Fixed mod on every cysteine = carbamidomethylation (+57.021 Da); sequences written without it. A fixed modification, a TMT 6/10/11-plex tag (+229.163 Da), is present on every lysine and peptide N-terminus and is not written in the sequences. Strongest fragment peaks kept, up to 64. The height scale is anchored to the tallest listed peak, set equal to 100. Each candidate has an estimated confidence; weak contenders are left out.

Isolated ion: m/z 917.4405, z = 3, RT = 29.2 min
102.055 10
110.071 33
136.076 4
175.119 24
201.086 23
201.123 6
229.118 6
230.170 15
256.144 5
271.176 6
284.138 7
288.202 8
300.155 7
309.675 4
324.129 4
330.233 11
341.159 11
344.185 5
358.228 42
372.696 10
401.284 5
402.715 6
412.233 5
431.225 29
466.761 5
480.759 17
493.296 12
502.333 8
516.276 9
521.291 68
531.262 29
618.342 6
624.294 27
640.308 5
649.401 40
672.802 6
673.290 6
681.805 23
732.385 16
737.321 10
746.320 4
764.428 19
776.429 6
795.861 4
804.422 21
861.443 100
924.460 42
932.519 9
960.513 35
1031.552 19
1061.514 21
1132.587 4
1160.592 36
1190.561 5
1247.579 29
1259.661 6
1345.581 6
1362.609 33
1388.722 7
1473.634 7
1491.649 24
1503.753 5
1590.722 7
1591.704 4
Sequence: QYPWGVAEVEN[Deamidated]GEHCDFTILR 0.99
Mods: deamidation on N11 | Molecular formula: C120[13C]4H181N30[15N]O38S | Theoretical neutral mass: 2749.3009 Da | Share of listed intensity explained: 88% | Backbone bonds with an ion: 20 of 20 | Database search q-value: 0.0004 | Residues the ladder does not order: none
Peaks accounted for: 175.119 is y1 | 288.202 is y2 | 401.284 is y3 | 502.333 is y4 | 649.401 is y5 | 764.428 is y6 | 924.460 is y7 | 1061.514 is y8 | 531.262 is y8^2+ | 1190.561 is y9 | 1247.579 is y10 | 624.294 is y10^2+ | 1362.609 is y11 | 681.805 is y11^2+ | 1491.649 is y12 | 746.320 is y12^2+ | 1590.722 is y13 | 795.861 is y13^2+ | 358.228 is b1 | 521.291 is b2 | 618.342 is b3 | 804.422 is b4 | 861.443 is b5 | 960.513 is b6 | 1031.552 is b7 | 1160.592 is b8 | 1259.661 is b9 | 271.176 is y2-NH3 | 1345.581 is y11-NH3 | 672.802 is y11-H2O^2+ | 673.290 is y11-NH3^2+ | 1473.634 is y12-H2O | 737.321 is y12-H2O^2+ | 330.233 is a1 | 493.296 is a2 | 776.429 is a4 | 932.519 is a6 | 201.086 is internal AE | 201.123 is internal EV-CO | 229.118 is internal EV | 256.144 is internal PW-CO | 284.138 is internal PW | 300.155 is internal VAE | 324.129 is internal GEH | 341.159 is internal PWG | 640.308 is internal PWGVAE | 102.055 is imm. E | 110.071 is imm. H | 136.076 is imm. Y | 230.170 is intact tag

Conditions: Species: Gallus gallus. The study examines how reticuloendotheliosis virus infection changes the proteome of the chicken bursa of Fabricius over time. Uninfected control chickens were compared with chickens 7, 14, 21 and 28 days after intraperitoneal infection, three chickens per group, using TMT labelling with all groups pooled in each multiplexed set. Sample details: strain: specific-pathogen-free chicken; material: bursa of Fabricius; fraction: 5. Proteins were cut into peptides with trypsin. Instrument and fragmentation method: Q Exactive Plus, HCD.